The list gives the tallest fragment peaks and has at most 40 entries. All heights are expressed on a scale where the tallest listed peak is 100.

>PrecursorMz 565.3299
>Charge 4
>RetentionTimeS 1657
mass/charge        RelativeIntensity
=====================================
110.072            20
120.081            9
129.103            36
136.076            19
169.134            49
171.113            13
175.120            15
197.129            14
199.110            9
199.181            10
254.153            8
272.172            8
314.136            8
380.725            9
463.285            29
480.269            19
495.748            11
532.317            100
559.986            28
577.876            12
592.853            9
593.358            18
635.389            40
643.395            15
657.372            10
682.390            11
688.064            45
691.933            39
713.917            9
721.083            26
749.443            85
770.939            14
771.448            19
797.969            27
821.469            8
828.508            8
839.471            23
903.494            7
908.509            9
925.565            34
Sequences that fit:
1. PVGTLLHNIEMKPGKGAQLVR, 99%
Modified residues: none
Chemical formula: C100H172N30O27S
Calculated mass: 2257.2729 Da
Precursor error: +7.8 ppm
Share of listed intensity explained: 40%
Bond coverage: 12 of 20
Cleavage: one end was not made by the enzyme
Ions assigned: a2 = 169.134 | y19^3 = 688.064 | y9 = 925.565 | y9^2 = 463.285 | y15^3 = 559.986 | y20^3 = 721.083 | y15^2 = 839.471 | imm(H) = 110.072 | y1 = 175.120 | y6 = 643.395 | y14^2 = 770.939 | b2 = 197.129 | y12^2 = 657.372 | y13^2 = 713.917 | y11^2 = 592.853 | y8 = 828.508 | b3 = 254.153

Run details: The sample is from Acididesulfobacillus acetoxydans. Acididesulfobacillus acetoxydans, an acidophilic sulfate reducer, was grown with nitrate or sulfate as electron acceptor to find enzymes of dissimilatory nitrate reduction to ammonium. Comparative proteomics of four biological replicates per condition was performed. The sample: strain: DSM 29876; material: cells; medium: anoxic basal medium with glycerol and yeast extract; time: mid-exponential phase; treatment: sulfate as electron acceptor (20 mM sulfate). The proteins underwent trypsin digestion. Setup: Orbitrap Exploris 480, HCD.